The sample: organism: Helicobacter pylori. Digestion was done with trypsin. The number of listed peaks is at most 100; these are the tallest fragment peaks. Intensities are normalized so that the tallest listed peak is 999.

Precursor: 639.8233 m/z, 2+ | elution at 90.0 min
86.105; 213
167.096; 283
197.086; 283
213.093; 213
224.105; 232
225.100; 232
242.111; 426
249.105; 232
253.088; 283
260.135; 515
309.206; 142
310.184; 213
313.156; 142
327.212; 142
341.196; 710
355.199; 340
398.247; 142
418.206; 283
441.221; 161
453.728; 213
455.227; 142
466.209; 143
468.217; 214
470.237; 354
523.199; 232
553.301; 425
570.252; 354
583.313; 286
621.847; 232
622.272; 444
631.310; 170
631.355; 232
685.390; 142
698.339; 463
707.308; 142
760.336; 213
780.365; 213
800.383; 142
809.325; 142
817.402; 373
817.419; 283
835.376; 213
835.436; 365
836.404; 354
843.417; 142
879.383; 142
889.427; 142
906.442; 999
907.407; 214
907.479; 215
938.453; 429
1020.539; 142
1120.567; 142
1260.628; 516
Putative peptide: GTTIAHDIEH[Carbamidomethyl]K
ID confidence: 0.70
Observed mass: 1277.632 Da
Annotation: {"242.111": "b3-18", "341.196": "y2", "355.199": "b4-18", "418.206": "y6^2+", "453.728": "y7^2+", "470.237": "y3", "583.313": "y4", "631.310": "parent-17^2+", "698.339": "y5", "817.402": "y6-18", "889.427": "y7-17", "906.442": "y7", "938.453": "b9", "1120.567": "y9"}